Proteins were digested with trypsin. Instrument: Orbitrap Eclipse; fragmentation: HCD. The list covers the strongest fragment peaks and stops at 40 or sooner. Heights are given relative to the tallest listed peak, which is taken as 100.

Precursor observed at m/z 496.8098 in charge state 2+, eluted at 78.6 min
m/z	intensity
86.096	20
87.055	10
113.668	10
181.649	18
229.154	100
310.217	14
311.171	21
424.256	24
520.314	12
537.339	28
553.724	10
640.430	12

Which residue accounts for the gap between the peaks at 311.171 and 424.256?
The gap comes to 113.085. The residue that fits is leucine or isoleucine (L/I), residue mass 113.084.

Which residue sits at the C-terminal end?
It is leucine or isoleucine (L/I).

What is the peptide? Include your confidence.
NPVLLLNPL
How sure: secure, 99%
Lower-ranked matches: n/a

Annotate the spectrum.
86.096 [imm(L/I)]; 87.055 [a1]; 229.154 [y2]; 311.171 [b3]; 424.256 [b4]; 520.314 [b5-NH3]; 537.339 [b5]